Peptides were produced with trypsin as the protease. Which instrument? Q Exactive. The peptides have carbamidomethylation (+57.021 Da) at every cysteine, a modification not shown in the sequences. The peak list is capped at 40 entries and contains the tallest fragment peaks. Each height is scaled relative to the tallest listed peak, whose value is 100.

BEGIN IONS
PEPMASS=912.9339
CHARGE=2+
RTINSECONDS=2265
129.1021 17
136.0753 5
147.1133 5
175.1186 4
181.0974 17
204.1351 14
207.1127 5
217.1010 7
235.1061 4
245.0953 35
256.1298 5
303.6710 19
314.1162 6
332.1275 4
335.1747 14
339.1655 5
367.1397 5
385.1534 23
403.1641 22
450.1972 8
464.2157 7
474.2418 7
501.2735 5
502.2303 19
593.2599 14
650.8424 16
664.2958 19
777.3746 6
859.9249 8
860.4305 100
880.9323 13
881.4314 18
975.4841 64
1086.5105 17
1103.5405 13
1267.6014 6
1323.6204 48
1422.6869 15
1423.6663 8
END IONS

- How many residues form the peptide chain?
  Number of residues: 17.

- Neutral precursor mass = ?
  1823.853 Da, which is the difference m/z − 1.00728 multiplied by 2.

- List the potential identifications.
  1. M(+15.99)PSAVGYQPTLAEEMGK, almost certain, 99%

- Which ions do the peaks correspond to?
  y8-H2O+ (860.4305); y9+ (975.4841); y12+ (1323.6204); b2+ (245.0953); b4-H2O+ (385.1534); b4+ (403.1641); b5+ (502.2303); y6+ (664.2958); p-CH4SO++ isotope (881.4314); y1-H2O+ (129.1021); y10-NH3+ (1086.5105); b2-CH4SO+ (181.0974); y13+ (1422.6869); y3+ (335.1747); y2+ (204.1351); y5+ (593.2599); p-CH4SO++ (880.9323); y10+ (1103.5405); y4+ (464.2157); a2+ (217.1010); y7+ (777.3746); b3-H2O+ (314.1162); imm Y (136.0753); b4-CH4SO+ (339.1655); y1+ (147.1133); int(PSA) (256.1298); b3+ (332.1275)

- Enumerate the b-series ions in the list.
  b2, b3, b4 and b5.

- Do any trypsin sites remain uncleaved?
  None were missed.